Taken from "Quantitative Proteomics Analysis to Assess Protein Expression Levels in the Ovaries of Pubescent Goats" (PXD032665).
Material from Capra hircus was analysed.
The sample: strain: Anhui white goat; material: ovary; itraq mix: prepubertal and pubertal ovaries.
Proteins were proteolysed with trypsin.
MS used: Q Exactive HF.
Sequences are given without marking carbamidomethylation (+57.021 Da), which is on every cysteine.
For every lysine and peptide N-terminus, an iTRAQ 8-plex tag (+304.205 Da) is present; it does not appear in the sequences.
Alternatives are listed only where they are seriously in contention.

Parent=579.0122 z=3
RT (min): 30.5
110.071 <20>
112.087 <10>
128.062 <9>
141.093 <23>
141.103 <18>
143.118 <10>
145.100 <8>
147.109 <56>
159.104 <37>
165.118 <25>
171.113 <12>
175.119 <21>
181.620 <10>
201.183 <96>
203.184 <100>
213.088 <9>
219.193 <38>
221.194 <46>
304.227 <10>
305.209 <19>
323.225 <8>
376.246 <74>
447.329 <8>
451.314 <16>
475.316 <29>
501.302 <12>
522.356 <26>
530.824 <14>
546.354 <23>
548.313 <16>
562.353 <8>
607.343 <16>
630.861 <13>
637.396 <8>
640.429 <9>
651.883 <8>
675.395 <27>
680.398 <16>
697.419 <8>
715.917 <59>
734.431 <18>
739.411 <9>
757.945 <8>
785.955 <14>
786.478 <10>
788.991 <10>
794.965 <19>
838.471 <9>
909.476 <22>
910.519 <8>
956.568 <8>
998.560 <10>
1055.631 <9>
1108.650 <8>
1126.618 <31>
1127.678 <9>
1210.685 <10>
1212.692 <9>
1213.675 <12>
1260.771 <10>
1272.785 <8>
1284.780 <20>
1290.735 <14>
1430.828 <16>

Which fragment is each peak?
[(451.31, "y1"), (522.36, "y2"), (734.43, "y4"), (530.82, "y7 2+"), (630.86, "y9 2+"), (680.40, "y10 2+"), (376.25, "b1"), (475.32, "b2"), (546.35, "b3"), (675.40, "b4"), (501.30, "b7 2+"), (1213.68, "b9"), (607.34, "b9 2+"), (447.33, "a2"), (112.09, "immonium R-NH3"), (305.21, "tag ion")]

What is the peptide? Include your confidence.
- AVAELGRPDAK (0.99)

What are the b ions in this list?
b1, b2, b3, b4, b7 and b9.

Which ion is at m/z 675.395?
Assignment for m/z 675.395: b4, i.e. the first 4 residues (AVAE), charge 1+.